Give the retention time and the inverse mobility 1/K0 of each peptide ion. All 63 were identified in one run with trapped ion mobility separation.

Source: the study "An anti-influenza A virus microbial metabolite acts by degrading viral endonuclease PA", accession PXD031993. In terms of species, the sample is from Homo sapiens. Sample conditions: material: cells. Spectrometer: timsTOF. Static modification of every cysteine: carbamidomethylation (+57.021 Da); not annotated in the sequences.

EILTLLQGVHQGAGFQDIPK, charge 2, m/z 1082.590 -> 1/K0 1.323, RT 67.9 min
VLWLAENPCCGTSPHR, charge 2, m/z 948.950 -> 1/K0 1.175, RT 43.6 min
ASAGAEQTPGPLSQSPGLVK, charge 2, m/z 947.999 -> 1/K0 1.131, RT 37.6 min
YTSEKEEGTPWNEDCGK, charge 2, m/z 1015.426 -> 1/K0 1.132, RT 16.9 min
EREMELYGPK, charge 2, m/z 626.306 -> 1/K0 0.950, RT 19.4 min
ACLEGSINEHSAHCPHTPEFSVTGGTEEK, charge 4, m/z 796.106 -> 1/K0 0.945, RT 29.4 min
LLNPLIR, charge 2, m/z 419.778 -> 1/K0 0.797, RT 46.0 min
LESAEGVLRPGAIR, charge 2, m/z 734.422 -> 1/K0 1.037, RT 32.4 min
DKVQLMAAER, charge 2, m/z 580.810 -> 1/K0 0.920, RT 18.3 min
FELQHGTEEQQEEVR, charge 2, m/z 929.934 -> 1/K0 1.114, RT 19.6 min
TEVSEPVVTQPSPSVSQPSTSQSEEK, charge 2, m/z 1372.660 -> 1/K0 1.330, RT 31.1 min
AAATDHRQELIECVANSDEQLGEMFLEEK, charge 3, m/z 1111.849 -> 1/K0 1.102, RT 74.3 min
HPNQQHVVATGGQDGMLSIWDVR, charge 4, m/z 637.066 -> 1/K0 0.975, RT 52.1 min
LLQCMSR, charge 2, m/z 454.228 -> 1/K0 0.821, RT 16.8 min
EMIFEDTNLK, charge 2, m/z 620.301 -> 1/K0 0.950, RT 45.8 min
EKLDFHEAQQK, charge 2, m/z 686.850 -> 1/K0 0.974, RT 10.8 min
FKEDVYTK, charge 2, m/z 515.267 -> 1/K0 0.872, RT 11.1 min
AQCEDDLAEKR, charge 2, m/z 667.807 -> 1/K0 0.959, RT 7.5 min
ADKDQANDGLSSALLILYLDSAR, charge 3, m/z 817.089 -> 1/K0 0.975, RT 84.0 min
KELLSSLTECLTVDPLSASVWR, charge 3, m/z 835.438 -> 1/K0 0.961, RT 81.9 min
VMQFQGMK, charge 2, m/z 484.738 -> 1/K0 0.827, RT 27.3 min
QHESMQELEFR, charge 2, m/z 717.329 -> 1/K0 1.002, RT 27.6 min
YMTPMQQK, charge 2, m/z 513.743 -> 1/K0 0.854, RT 16.2 min
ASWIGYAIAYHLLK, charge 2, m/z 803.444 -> 1/K0 1.153, RT 79.1 min
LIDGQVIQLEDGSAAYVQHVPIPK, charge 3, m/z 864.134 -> 1/K0 1.111, RT 67.8 min
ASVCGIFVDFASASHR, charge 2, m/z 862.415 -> 1/K0 1.173, RT 62.7 min
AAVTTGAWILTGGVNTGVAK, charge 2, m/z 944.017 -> 1/K0 1.254, RT 63.8 min
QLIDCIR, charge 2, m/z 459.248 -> 1/K0 0.831, RT 30.7 min
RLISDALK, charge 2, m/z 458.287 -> 1/K0 0.847, RT 19.0 min
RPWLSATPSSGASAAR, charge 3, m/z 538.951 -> 1/K0 0.838, RT 24.0 min
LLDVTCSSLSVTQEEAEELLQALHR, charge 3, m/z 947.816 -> 1/K0 1.132, RT 85.5 min
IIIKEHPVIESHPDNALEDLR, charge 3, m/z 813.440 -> 1/K0 0.954, RT 39.3 min
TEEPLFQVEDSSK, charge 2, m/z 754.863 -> 1/K0 1.019, RT 41.3 min
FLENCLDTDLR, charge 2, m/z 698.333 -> 1/K0 0.983, RT 47.8 min
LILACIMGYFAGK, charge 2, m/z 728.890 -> 1/K0 1.021, RT 86.9 min
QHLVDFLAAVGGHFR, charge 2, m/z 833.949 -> 1/K0 1.169, RT 67.3 min
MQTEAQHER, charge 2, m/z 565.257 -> 1/K0 0.898, RT 6.4 min
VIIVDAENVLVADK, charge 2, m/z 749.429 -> 1/K0 1.039, RT 61.9 min
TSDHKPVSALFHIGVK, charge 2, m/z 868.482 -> 1/K0 1.112, RT 34.8 min
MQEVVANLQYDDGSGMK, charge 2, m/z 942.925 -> 1/K0 1.135, RT 42.2 min
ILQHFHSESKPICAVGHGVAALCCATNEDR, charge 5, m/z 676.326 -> 1/K0 0.962, RT 35.5 min
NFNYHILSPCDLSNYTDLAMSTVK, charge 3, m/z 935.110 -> 1/K0 1.047, RT 79.3 min
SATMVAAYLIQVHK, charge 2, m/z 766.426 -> 1/K0 1.125, RT 54.1 min
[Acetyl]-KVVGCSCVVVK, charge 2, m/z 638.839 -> 1/K0 0.960, RT 23.2 min
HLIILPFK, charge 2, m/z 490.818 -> 1/K0 0.895, RT 53.6 min
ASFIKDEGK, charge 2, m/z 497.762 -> 1/K0 0.875, RT 9.7 min
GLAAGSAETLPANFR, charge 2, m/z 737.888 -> 1/K0 1.003, RT 43.3 min
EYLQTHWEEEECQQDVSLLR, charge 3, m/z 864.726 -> 1/K0 0.962, RT 52.7 min
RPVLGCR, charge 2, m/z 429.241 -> 1/K0 0.783, RT 7.6 min
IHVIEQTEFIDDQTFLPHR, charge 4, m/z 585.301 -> 1/K0 0.836, RT 57.0 min
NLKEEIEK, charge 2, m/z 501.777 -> 1/K0 0.872, RT 10.0 min
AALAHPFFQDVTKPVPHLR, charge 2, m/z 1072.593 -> 1/K0 1.261, RT 43.7 min
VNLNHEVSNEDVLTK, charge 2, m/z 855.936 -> 1/K0 1.099, RT 27.1 min
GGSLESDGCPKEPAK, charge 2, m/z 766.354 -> 1/K0 1.034, RT 8.0 min
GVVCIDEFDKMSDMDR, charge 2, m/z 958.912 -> 1/K0 1.127, RT 53.6 min
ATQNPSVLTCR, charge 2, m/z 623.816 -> 1/K0 0.932, RT 17.7 min
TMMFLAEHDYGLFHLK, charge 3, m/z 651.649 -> 1/K0 0.929, RT 67.3 min
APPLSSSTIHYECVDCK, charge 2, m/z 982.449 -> 1/K0 1.202, RT 30.7 min
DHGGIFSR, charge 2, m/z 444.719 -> 1/K0 0.811, RT 15.5 min
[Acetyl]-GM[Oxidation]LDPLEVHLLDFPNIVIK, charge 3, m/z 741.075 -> 1/K0 1.009, RT 79.8 min
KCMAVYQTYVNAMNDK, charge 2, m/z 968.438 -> 1/K0 1.166, RT 39.5 min
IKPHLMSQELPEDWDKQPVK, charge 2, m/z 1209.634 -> 1/K0 1.304, RT 37.2 min
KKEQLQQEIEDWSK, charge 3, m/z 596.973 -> 1/K0 0.836, RT 33.6 min